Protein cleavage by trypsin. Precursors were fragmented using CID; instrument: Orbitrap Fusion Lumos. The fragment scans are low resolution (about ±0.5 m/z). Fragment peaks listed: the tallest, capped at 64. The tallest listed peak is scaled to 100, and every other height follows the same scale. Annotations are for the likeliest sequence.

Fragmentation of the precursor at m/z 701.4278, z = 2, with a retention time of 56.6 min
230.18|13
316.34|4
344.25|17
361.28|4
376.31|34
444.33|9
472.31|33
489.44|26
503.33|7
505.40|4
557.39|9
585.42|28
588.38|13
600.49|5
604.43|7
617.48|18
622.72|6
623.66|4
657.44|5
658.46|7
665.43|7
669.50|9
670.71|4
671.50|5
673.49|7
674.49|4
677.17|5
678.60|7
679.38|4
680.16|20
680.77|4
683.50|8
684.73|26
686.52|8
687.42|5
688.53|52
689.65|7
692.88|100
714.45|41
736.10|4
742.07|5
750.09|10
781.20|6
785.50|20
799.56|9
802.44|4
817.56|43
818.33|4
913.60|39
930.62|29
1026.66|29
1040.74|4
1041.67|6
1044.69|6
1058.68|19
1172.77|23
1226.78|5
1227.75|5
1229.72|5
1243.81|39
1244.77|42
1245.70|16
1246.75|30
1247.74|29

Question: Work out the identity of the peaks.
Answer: 692.88 [p-H2O 2+]; 688.53 [y4]; 817.56 [y5]; 714.45 [b4]; 913.60 [b6]; 376.31 [y1]; 472.31 [b2]; 930.62 [y6]; 1026.66 [b7]; 585.42 [b3]; 489.44 [y2]; 785.50 [b5]; 1058.68 [y7]; 617.48 [y3]; 344.25 [b1]; 557.39 [a3]; 444.33 [a2]; 799.56 [y5-H2O]; 689.65 [y4 isotope]; 1041.67 [y7-NH3]; 600.49 [y3-NH3]; 671.50 [y4-NH3]; 316.34 [a1]; 1040.74 [y7-H2O]

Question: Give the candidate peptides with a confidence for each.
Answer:
#1 [TMT6plex]-NQLEAQLK[TMT6plex], probability 0.99

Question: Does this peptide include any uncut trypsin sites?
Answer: None were missed.